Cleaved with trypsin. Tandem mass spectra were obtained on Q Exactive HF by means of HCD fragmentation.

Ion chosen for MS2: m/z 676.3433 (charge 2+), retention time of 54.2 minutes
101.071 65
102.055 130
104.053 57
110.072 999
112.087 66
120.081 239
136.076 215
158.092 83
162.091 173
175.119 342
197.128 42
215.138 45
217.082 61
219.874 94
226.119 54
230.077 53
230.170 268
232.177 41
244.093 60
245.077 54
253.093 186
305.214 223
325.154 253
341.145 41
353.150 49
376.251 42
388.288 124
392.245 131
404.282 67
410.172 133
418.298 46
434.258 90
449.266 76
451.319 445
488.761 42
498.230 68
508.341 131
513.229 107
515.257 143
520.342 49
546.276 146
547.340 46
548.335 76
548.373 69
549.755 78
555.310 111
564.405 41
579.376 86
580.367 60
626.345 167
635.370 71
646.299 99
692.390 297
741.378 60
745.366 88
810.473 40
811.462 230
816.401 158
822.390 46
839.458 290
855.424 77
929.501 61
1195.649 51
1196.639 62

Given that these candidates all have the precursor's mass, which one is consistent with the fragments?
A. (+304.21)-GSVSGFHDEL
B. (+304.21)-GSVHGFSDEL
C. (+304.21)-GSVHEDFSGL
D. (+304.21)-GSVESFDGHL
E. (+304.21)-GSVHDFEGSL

Answer: A, (+304.21)-GSVSGFHDEL. Count of matched b and y ions: 8 for A, 4 for B, 2 for C, 2 for D and 2 for E.

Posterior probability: 98%
Explained peaks:
110.072,immonium H
692.390,b5
839.458,b6
120.081,immonium F
811.462,a6
305.214,cleaved tag
546.276,b8++
102.055,immonium E
513.229,y4
449.266,b2
548.335,b3
635.370,b4
520.342,a3
488.761,b7++